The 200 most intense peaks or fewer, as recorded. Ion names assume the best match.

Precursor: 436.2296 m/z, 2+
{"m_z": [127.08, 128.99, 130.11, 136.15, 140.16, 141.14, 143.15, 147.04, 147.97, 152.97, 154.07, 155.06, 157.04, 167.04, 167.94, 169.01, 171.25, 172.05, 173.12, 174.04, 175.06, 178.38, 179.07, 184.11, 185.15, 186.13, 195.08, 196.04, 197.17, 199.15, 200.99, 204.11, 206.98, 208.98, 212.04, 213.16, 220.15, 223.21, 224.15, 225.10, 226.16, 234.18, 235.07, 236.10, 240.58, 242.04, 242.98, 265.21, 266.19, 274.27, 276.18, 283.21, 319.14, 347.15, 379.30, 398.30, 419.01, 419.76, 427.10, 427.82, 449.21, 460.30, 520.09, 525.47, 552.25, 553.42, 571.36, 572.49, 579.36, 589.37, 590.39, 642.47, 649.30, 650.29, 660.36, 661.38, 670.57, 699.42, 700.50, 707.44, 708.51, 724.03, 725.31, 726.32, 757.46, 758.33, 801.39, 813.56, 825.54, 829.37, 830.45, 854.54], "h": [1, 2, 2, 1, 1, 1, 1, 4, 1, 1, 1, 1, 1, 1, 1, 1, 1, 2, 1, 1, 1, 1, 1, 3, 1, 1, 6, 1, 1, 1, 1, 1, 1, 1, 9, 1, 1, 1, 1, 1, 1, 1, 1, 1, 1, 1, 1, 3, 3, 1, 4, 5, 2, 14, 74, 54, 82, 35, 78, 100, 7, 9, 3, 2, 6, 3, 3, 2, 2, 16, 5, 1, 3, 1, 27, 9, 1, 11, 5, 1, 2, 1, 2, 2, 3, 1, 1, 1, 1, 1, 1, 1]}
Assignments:
- 147.04: y1 +K
- 276.18: y2 +E
- 347.15: y3 +A
- 460.30: y4 +L
- 589.37: y5 +E
- 660.36: y6 +A
- 757.46: y7 +P
- 379.30: y7^2+
- 212.04: b2 +NP
- 283.21: b3 +A
- 725.31: b7
- 571.36: y5-H2O
- 195.08: b2-NH3
- 265.21: b3-H2O
- 184.11: a2
- 427.10: precursor-H2O^2+
- 590.39: y5 isotope
- 661.38: y6 isotope
- 758.33: y7 isotope
Interpretation: NPAELAEK
Probability correct: 0.99
Other candidates: nothing close
Calculated monoisotopic mass: 870.4447 Da | Cleavages seen: 7 of 7 | Source protein: Ataxin-1-like (ATXN1L, P0C7T5) | Taxon: Homo sapiens | Observed mass: 870.445 Da | Order taken from the database: none

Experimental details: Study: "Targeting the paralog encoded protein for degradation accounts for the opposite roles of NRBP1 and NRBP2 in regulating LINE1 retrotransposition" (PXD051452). Origin (species): Homo sapiens. Protein cleavage by trypsin. Expect fragment mass errors of up to 0.5 m/z.